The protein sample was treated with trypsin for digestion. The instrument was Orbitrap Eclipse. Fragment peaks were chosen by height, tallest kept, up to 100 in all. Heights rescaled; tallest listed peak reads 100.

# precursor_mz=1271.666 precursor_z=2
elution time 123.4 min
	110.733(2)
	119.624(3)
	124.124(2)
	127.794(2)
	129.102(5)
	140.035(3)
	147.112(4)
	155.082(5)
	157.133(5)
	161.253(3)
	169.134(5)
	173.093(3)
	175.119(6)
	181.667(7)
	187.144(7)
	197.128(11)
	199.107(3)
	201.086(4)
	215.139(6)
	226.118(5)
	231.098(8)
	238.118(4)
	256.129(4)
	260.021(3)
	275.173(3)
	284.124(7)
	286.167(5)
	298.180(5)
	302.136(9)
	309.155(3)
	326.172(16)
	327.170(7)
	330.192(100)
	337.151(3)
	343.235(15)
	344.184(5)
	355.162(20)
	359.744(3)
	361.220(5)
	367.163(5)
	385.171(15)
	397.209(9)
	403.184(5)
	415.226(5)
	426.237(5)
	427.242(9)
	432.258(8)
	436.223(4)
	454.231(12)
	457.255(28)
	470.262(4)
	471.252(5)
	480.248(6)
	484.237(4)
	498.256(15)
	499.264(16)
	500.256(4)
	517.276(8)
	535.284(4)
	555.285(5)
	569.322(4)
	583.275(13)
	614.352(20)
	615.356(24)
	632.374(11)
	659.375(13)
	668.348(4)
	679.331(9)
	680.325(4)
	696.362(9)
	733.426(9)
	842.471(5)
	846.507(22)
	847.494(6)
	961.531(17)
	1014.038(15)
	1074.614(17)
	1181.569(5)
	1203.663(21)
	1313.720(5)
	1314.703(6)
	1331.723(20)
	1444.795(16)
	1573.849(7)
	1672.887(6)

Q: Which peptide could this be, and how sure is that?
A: ITEATPGAEVELQELDLTSLASVR [99%]

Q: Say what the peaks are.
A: 175.119 is y1; 187.144 is a2; 197.128 is b2-H2O; 215.139 is b2; 226.118 is int. PGA; 238.118 is int. TPG-H2O; 256.129 is int. TPG; 284.124 is int. TEA-H2O; 302.136 is int. TEA; 326.172 is b3-H2O; 344.184 is b3; 355.162 is int. PGAE; 361.220 is y3; 397.209 is b4-H2O; 403.184 is int. TEAT; 432.258 is y4; 454.231 is int. PGAEV; 470.262 is int. VELQ; 498.256 is b5-H2O; 583.275 is int. PGAEVE; 615.356 is y6-NH3; 632.374 is y6; 733.426 is y7; 846.507 is y8; 961.531 is y9; 1014.038 is y19^2; 1074.614 is y10; 1203.663 is y11; 1313.720 is y12-H2O; 1314.703 is y12-NH3; 1331.723 is y12; 1444.795 is y13; 1573.849 is y14

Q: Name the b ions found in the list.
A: b2 and b3.

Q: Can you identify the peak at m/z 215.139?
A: It is b2 at m/z 215.139: the first 2 residues (IT), charge 1+.

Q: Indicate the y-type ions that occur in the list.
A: y1, y3, y4, y6, y7, y8, y9, y10, y11, y12, y13, y14 and y19.